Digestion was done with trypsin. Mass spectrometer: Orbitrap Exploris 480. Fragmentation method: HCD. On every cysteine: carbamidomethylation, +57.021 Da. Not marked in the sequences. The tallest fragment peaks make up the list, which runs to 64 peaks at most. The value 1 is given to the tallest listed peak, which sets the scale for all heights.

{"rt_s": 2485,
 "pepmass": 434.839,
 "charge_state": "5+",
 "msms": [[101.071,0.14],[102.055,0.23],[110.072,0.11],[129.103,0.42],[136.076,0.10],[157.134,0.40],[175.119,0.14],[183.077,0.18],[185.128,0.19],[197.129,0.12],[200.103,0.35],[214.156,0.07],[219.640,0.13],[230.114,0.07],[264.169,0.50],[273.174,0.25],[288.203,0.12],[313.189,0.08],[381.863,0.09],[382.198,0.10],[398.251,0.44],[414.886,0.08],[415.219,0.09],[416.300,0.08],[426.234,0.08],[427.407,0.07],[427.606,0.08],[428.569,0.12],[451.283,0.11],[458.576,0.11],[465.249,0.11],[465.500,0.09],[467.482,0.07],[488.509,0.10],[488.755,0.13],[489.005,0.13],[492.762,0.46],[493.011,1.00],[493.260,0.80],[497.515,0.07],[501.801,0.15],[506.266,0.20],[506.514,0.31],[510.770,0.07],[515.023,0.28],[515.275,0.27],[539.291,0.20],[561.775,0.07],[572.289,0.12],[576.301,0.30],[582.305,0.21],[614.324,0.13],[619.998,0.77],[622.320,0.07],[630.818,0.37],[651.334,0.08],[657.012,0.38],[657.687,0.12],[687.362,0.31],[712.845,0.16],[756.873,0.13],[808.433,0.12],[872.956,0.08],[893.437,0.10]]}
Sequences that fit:
- LAQIENKLSERNNDEKLR [99%]
Modified residues: none; Elemental formula: C90H156N30O32; Monoisotopic mass: 2169.1502 Da; Intensity explained: 33%; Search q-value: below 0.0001; Residues whose order the peaks leave open: L1-A2, N6-K7, S9-D14
Fragment assignments: [(101.071, "Q immonium"), (102.055, "E immonium"), (157.134, "a2"), (175.119, "y1"), (185.128, "b2"), (264.169, "y4-H2O++"), (273.174, "y4++"), (288.203, "y2"), (313.189, "b3"), (416.300, "y3"), (458.576, "y11+++"), (539.291, "y13+++"), (582.305, "y14+++"), (619.998, "y15+++"), (630.818, "y10++"), (687.362, "y11++"), (808.433, "y13++"), (872.956, "y14++")]